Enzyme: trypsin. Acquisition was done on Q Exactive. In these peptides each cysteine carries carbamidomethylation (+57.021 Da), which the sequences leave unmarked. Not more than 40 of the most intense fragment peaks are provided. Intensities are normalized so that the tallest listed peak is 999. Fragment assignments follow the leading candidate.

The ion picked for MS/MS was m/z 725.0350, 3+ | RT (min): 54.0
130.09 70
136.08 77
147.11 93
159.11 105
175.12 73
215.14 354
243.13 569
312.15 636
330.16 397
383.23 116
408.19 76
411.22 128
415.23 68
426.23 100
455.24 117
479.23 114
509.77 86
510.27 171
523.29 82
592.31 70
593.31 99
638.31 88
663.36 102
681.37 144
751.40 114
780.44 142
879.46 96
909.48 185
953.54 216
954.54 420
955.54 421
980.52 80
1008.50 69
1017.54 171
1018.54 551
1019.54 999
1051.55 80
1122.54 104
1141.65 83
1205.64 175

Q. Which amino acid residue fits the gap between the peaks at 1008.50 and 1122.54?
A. The step is 114.04; asparagine (N) has residue mass 114.04 and matches it.

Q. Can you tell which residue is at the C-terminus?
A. K = lysine.

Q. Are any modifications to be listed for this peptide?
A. Modifications to report: none.

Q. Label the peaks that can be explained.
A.
ion	m/z
internal-TVE-H2O	312.15
internal-TVE	330.16
b(9)	909.48
b(7)	681.37
b(8)	780.44
b(9)(2+)	455.24
y(6)	751.40
y(9)	1122.54
b(7)-H2O	663.36
y(7)	879.46
y(1)	147.11
y(5)	638.31
y(4)	523.29
b(11)	1051.55
b(10)	980.52
imm(Y)	136.08
y(1)-NH3	130.09
y(8)	1008.50

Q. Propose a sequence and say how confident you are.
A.
- GPRPTATVEAANEQLDNYVK - 99%

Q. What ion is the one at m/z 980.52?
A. m/z 980.52 corresponds to b(10), i.e. the first 10 residues (GPRPTATVEA), charge 1+.

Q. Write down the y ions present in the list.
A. y1, y4, y5, y6, y7, y8 and y9.

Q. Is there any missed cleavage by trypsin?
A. No site was missed.